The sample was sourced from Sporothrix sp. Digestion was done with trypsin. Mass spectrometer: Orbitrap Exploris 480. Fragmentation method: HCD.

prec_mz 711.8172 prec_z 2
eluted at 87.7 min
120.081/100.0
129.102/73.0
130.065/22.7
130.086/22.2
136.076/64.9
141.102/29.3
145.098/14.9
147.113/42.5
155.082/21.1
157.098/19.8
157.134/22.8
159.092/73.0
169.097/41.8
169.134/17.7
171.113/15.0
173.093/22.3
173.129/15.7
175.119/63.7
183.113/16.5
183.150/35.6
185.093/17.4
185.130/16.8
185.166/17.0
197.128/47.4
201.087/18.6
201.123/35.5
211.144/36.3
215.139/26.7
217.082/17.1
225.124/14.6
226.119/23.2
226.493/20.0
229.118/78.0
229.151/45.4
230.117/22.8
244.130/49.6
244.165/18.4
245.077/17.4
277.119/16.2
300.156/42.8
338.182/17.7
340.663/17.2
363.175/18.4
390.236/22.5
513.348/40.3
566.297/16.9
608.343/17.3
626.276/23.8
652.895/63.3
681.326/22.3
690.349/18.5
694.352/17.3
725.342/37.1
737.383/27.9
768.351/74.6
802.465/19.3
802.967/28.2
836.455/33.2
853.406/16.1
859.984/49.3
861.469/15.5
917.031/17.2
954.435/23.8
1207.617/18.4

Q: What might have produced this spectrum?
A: [Gln->pyro-Glu]-QIEDWSDDIYR
Match confidence: near certain, 99%
Could also be: none in contention

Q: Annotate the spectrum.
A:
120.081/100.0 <n/a>
129.102/73.0 <n/a>
130.065/22.7 <n/a>
130.086/22.2 <n/a>
136.076/64.9 <imm. Y>
141.102/29.3 <n/a>
145.098/14.9 <n/a>
147.113/42.5 <n/a>
155.082/21.1 <n/a>
157.098/19.8 <n/a>
157.134/22.8 <n/a>
159.092/73.0 <imm. W>
169.097/41.8 <n/a>
169.134/17.7 <n/a>
171.113/15.0 <n/a>
173.093/22.3 <n/a>
173.129/15.7 <n/a>
175.119/63.7 <y1>
183.113/16.5 <n/a>
183.150/35.6 <n/a>
185.093/17.4 <n/a>
185.130/16.8 <n/a>
185.166/17.0 <n/a>
197.128/47.4 <a2>
201.087/18.6 <n/a>
201.123/35.5 <n/a>
211.144/36.3 <n/a>
215.139/26.7 <n/a>
217.082/17.1 <n/a>
225.124/14.6 <b2>
226.119/23.2 <n/a>
226.493/20.0 <n/a>
229.118/78.0 <n/a>
229.151/45.4 <n/a>
230.117/22.8 <n/a>
244.130/49.6 <n/a>
244.165/18.4 <n/a>
245.077/17.4 <n/a>
277.119/16.2 <n/a>
300.156/42.8 <n/a>
338.182/17.7 <y2>
340.663/17.2 <n/a>
363.175/18.4 <n/a>
390.236/22.5 <n/a>
513.348/40.3 <n/a>
566.297/16.9 <y4>
608.343/17.3 <n/a>
626.276/23.8 <n/a>
652.895/63.3 <n/a>
681.326/22.3 <y5>
690.349/18.5 <n/a>
694.352/17.3 <n/a>
725.342/37.1 <n/a>
737.383/27.9 <n/a>
768.351/74.6 <y6>
802.465/19.3 <n/a>
802.967/28.2 <n/a>
836.455/33.2 <n/a>
853.406/16.1 <n/a>
859.984/49.3 <n/a>
861.469/15.5 <n/a>
917.031/17.2 <n/a>
954.435/23.8 <y7>
1207.617/18.4 <n/a>
Probably mixed in: VHGM[Oxidation]ANVQAEELVEFASGVK, charge 3, m/z 711.02; its peaks: y1 147.113; y4 390.236; y6 608.343; b6 626.276; b7 725.342; y7 737.383; y8 836.455; b8 853.406; y11 1207.617